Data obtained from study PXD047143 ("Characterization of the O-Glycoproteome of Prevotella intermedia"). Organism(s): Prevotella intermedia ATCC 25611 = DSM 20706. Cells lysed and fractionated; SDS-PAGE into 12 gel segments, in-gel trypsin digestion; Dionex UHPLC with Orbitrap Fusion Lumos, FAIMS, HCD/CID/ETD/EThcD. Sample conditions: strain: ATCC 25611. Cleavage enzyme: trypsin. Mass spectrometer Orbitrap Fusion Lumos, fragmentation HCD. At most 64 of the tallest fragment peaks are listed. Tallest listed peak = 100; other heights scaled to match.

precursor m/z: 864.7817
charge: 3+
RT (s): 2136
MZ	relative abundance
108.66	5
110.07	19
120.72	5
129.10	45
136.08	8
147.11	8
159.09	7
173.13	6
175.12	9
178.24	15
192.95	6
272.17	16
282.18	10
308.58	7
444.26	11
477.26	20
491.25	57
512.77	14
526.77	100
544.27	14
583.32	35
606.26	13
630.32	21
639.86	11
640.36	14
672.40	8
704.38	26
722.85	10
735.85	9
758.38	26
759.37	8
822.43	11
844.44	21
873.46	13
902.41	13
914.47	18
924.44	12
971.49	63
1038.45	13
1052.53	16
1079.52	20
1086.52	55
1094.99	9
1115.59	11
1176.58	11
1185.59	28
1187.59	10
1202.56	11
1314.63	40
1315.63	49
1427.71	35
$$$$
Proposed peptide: KLIDETGSHAIIEVDGGVQGETAPR, probability 0.99
Molecular formula: C110H182N32O40
Calculated monoisotopic mass: 2591.3191 Da
Precursor mass error: +1.6 ppm
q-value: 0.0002
Source protein: Ribulose-phosphate 3-epimerase (rpe, A0A2D3L4B5)
Measured neutral mass: 2591.323 Da
Order taken from the database: K1-S8, G17-V18, G20-E21, T22-A23
Fragment annotation: 526.77 [b10++], 971.49 [y10], 491.25 [b9++], 1086.52 [y11], 1315.63 [y13 iso1], 1314.63 [y13], 1427.71 [y14], 583.32 [b11++], 1185.59 [y12], 758.38 [y7], 704.38 [b13++], 630.32 [y6], 844.44 [b8], 110.07 [immonium H], 914.47 [y9], 1052.53 [b10], 272.17 [y2], 640.36 [b12++ iso1], 444.26 [y4], 639.86 [b12++], 175.12 [y1]